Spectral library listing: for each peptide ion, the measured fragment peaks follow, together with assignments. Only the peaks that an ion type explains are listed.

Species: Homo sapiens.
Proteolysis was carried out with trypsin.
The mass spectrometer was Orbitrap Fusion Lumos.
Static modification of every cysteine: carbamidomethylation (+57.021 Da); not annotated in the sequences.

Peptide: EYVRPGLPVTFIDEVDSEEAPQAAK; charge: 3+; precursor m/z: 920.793
	289.185 | 0.16 (y3)
	297.155 | 0.15 (internal APQ)
	368.193 | 0.15 (internal APQA)
	514.297 | 1.00 (y5)
	585.334 | 0.37 (y6)
	714.375 | 0.17 (y7)
	787.446 | 0.13 (a7)
	797.431 | 0.22 (b7-H2O)
	815.439 | 0.53 (b7)
	843.421 | 0.18 (y8)
	930.447 | 0.27 (y9)
	1011.564 | 0.29 (b9)
	1045.477 | 0.69 (y10)
	1094.590 | 0.27 (b10-H2O)
	1112.608 | 0.27 (b10)
	1144.547 | 0.26 (y11)
	1231.685 | 0.17 (a11)
	1259.678 | 0.39 (b11)
	1273.598 | 0.16 (y12)
	1388.613 | 0.23 (y13)
Estimated probability: 99%

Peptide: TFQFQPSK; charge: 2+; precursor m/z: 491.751
	101.071 | 0.16 (Imm-Q)
	120.080 | 0.21 (Imm-F)
	129.102 | 0.06 (y1-H2O)
	130.086 | 0.03 (y1-NH3)
	147.112 | 0.10 (y1)
	185.092 | 0.02 (internal PS)
	216.134 | 0.02 (y2-H2O)
	221.128 | 1.00 (a2)
	231.112 | 0.04 (b2-H2O)
	234.145 | 0.05 (y2)
	248.139 | 0.02 (internal FQ-CO)
	249.123 | 0.11 (b2)
	276.134 | 0.14 (internal FQ)
	313.187 | 0.04 (y3-H2O)
	331.197 | 0.56 (y3)
	358.690 | 0.07 (y6-H2O 2+)
	377.182 | 0.04 (b3)
	404.192 | 0.07 (internal QFQ)
	441.242 | 0.06 (y4-H2O)
	442.230 | 0.10 (y4-NH3)
	459.256 | 0.03 (y4)
	606.323 | 0.19 (y5)
	716.371 | 0.10 (y6-H2O)
	717.357 | 0.29 (y6-NH3)
	734.381 | 0.33 (y6)
	881.450 | 0.05 (y7)
Estimated probability: 99%

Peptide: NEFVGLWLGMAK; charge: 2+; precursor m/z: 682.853
	120.080 | 0.63 (Imm-F)
	129.102 | 0.20 (y1-H2O)
	147.112 | 0.08 (y1)
	159.091 | 0.20 (Imm-W)
	216.097 | 0.44 (a2)
	218.149 | 0.12 (y2)
	219.149 | 0.12 (internal FV-CO)
	226.082 | 0.23 (b2-H2O)
	244.092 | 0.65 (b2)
	247.145 | 0.07 (internal FV)
	349.192 | 0.07 (y3)
	357.191 | 0.13 (internal GLW)
	374.134 | 0.13 (b3-NH3)
	391.161 | 0.70 (b3)
	406.212 | 0.32 (y4)
	519.293 | 0.19 (y5)
	705.372 | 0.31 (y6)
	818.452 | 0.08 (y7)
	875.479 | 1.00 (y8)
	974.547 | 0.53 (y9)
	1121.615 | 0.35 (y10)
Estimated probability: 99%